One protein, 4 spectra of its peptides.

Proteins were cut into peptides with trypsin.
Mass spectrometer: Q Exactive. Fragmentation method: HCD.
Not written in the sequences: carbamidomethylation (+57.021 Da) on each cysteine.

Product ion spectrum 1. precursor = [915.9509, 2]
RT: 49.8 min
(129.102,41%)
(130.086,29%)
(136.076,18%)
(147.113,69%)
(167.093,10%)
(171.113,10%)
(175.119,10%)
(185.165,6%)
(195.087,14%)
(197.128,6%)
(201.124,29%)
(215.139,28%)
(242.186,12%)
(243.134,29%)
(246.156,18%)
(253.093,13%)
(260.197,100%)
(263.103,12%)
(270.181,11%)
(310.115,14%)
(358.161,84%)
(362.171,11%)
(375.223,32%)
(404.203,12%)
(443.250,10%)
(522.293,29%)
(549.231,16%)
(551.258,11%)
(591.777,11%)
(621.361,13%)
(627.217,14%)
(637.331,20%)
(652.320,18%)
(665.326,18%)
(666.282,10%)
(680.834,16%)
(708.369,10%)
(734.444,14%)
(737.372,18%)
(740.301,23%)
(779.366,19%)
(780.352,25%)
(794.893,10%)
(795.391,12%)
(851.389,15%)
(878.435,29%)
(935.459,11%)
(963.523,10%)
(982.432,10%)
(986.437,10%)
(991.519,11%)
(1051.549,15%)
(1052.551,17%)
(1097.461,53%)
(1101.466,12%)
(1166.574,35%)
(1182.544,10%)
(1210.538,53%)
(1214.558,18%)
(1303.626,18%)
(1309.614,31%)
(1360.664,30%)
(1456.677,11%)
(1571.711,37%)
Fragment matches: 147.113 y1 +K | 260.197 y2 +I | 375.223 y3 +D | 522.293 y4 +F | 621.361 y5 +V | 734.444 y6 +L | 1051.549 y9 +AMD | 1166.574 y10 +D | 1303.626 y11 +H | 652.320 y11 2+ | 1360.664 y12 +G | 680.834 y12 2+ | 737.372 y13 2+ +I | 794.893 y14 2+ +D | 243.134 b2 +LE | 358.161 b3 +D | 665.326 b6 +IGH | 780.352 b7 +D | 851.389 b8 +A | 982.432 b9 +M | 1097.461 b10 +D | 549.231 b10 2+ | 1210.538 b11 +L | 1309.614 b12 +V | 1456.677 b13 +F | 1571.711 b14 +D | 129.102 y1-H2O | 130.086 y1-NH3 | 242.186 y2-H2O | 215.139 a2 | 637.331 a6 | 1182.544 a11 | 167.093 internal GH-CO | 171.113 internal IG | 195.087 internal GH | 253.093 internal HD | 263.103 internal FD | 310.115 internal GHD | 362.171 internal VFD | 795.391 y14 2+ iso1 | 1052.551 y9 iso1
Call: LEDIGHDAMDLVFDIK
Confidence in the match: confident, 99%

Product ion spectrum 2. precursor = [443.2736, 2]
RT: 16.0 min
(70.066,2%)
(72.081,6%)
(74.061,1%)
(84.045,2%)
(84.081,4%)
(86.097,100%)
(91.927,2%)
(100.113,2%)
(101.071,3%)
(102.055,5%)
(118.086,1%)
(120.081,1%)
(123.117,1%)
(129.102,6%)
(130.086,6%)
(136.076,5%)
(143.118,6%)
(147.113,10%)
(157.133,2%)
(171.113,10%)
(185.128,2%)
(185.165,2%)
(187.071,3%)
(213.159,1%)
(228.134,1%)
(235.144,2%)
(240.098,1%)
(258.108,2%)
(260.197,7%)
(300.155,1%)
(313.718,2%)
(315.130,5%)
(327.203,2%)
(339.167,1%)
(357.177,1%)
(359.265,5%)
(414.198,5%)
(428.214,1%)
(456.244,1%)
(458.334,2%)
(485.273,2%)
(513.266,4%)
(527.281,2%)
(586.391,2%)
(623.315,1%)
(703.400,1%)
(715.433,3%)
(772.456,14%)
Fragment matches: 147.113 y1 +K | 260.197 y2 +I | 359.265 y3 +V | 458.334 y4 +V | 586.391 y5 +Q | 715.433 y6 +E | 772.456 y7 +G | 171.113 b2 +LG | 300.155 b3 +E | 428.214 b4 +Q | 527.281 b5 +V | 129.102 y1-H2O | 130.086 y1-NH3 | 143.118 a2 | 185.165 internal VI-CO | 187.071 internal GE | 213.159 internal VI | 228.134 internal QV | 240.098 internal EQ-H2O | 258.108 internal EQ | 315.130 internal GEQ | 327.203 internal QVV | 339.167 internal EQV-H2O | 357.177 internal EQV | 414.198 internal GEQV | 456.244 internal EQVV | 72.081 imm(V) | 84.045 imm(E-H2O) | 84.081 imm(K-NH3) | 86.097 imm(L/I) | 101.071 imm(Q) | 102.055 imm(E)
Call: LGEQVVIK
Confidence in the match: confident, 99%

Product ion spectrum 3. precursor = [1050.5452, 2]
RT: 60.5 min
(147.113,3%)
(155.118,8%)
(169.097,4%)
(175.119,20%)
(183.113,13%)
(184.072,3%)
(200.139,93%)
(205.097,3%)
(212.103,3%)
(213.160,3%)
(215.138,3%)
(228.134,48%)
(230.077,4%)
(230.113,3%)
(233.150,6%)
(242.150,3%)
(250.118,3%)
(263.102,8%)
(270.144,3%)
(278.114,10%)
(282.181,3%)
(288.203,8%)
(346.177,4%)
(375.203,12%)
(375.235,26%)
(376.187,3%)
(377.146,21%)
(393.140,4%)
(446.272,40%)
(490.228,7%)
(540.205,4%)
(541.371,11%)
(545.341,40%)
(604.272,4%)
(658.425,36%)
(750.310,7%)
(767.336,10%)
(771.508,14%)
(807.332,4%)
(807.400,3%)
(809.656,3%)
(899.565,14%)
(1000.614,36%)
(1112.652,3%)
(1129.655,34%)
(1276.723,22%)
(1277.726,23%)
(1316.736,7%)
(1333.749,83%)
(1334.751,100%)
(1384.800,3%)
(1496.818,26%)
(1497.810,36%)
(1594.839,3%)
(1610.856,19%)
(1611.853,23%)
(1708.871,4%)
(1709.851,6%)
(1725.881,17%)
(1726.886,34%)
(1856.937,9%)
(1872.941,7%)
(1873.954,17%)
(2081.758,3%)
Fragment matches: 175.119 y1 +R | 288.203 y2 +I | 375.235 y3 +S | 446.272 y4 +A | 545.341 y5 +V | 658.425 y6 +I | 771.508 y7 +I | 899.565 y8 +Q | 1000.614 y9 +T | 1129.655 y10 +E | 1276.723 y11 +F | 1333.749 y12 +G | 1496.818 y13 +Y | 1610.856 y14 +N | 1872.941 y16 +FD | 228.134 b2 +NI | 375.203 b3 +F | 490.228 b4 +D | 604.272 b5 +N | 767.336 b6 +Y | 750.310 b6-NH3 | 807.332 b7-NH3 | 200.139 a2 | 205.097 internal GF | 212.103 internal TQ-H2O | 213.160 internal IV | 230.077 internal DN | 230.113 internal TQ | 242.150 internal QI | 250.118 internal NY-CO | 263.102 internal FD | 278.114 internal NY | 376.187 internal IFD | 377.146 internal FDN | 393.140 internal DNY | 540.205 internal FDNY | 1277.726 y11 iso1 | 1334.751 y12 iso1 | 1497.810 y13 iso1 | 1611.853 y14 iso1
Call: NIFDNYGFETQIIVASIR
Confidence in the match: confident, 99%

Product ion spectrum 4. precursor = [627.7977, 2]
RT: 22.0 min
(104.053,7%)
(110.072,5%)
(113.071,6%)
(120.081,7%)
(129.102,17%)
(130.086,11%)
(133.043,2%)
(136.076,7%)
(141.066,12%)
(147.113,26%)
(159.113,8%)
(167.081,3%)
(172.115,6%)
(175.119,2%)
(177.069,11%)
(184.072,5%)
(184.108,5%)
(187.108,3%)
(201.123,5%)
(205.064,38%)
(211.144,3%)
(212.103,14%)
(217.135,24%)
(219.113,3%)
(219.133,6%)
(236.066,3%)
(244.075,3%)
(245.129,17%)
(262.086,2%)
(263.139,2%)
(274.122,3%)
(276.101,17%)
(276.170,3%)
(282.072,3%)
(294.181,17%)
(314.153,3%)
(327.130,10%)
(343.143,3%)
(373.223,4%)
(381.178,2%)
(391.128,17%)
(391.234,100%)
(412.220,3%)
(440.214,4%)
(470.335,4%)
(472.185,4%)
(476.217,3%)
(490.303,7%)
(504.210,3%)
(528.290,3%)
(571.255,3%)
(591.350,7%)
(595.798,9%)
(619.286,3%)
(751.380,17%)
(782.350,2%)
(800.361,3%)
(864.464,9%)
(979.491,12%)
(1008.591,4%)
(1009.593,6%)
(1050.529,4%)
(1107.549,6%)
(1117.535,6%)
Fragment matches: 147.113 y1 +K | 294.181 y2 +F | 391.234 y3 +P | 490.303 y4 +V | 591.350 y5 +T | 751.380 y6 +C | 864.464 y7 +I | 979.491 y8 +D | 1050.529 y9 +A | 1107.549 y10 +G | 205.064 b2 +M[Oxidation]G | 276.101 b3 +A | 391.128 b4 +D | 504.210 b5 +I | 129.102 y1-H2O | 130.086 y1-NH3 | 276.170 y2-H2O | 373.223 y3-H2O | 141.066 b2-CH4SO | 212.103 b3-CH4SO | 327.130 b4-CH4SO | 440.214 b5-CH4SO | 800.361 b8-CH4SO | 177.069 a2 | 476.217 a5 | 595.798 precursor-CH4SO 2+ | 619.286 precursor-NH3 2+ | 201.123 internal TV | 217.135 internal PF-CO | 244.075 internal CT-H2O | 245.129 internal PF | 262.086 internal CT | 274.122 internal IC | 104.053 imm(M) | 120.081 imm(F) | 133.043 imm(C(cam))
Call: M[Oxidation]GADICTVPFK
Confidence in the match: confident, 99%

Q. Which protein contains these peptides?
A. Probable transaldolase (tal, B5Y9V1, Coprothermobacter proteolyticus).

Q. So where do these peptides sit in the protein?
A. LGEQVVIK (76-83), LEDIGHDAMDLVFDIK (133-148), NIFDNYGFETQIIVASIR (149-166), MGADICTVPFK (177-187).

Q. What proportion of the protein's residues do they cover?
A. 24%, that is 53 of 217 residues.